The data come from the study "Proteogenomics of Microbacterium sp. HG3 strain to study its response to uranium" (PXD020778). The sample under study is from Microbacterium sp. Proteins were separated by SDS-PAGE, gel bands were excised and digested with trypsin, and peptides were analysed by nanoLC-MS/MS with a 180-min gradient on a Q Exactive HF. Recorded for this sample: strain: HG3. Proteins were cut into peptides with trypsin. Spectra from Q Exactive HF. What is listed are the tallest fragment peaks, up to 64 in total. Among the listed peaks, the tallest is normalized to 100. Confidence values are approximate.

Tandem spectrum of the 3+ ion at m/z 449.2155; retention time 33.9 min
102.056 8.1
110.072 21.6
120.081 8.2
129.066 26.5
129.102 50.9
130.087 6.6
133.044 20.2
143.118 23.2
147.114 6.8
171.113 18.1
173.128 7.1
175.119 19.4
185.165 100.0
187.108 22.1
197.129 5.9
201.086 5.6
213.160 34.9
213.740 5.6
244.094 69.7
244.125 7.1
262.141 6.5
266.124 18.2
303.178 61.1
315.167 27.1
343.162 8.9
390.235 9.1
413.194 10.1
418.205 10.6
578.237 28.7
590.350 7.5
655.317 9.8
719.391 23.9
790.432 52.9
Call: GAHFIELC(+57.02)DQR
Match confidence: 99%
Next best: -
Molecular formula: C57H88N18O18S
Theoretical neutral mass: 1344.6245 Da
Mass error: +0.1 ppm
Explained intensity: 33%
Fragment ions: Imm-E at 102.056, Imm-H at 110.072, Imm-F at 120.081, b2 at 129.066, Imm-C(cam) at 133.044, y1 at 175.119, b3 at 266.124, y2 at 303.178, b4 at 413.194, y3 at 418.205, y4 at 578.237, b6 at 655.317
Probably mixed in: IVAGDVAESLKDK, charge 3, m/z 448.92; its peaks: y1 at 147.114, b2 at 213.160, y2 at 262.141, y3 at 390.235, y5 at 590.350, y6 at 719.391, y7 at 790.432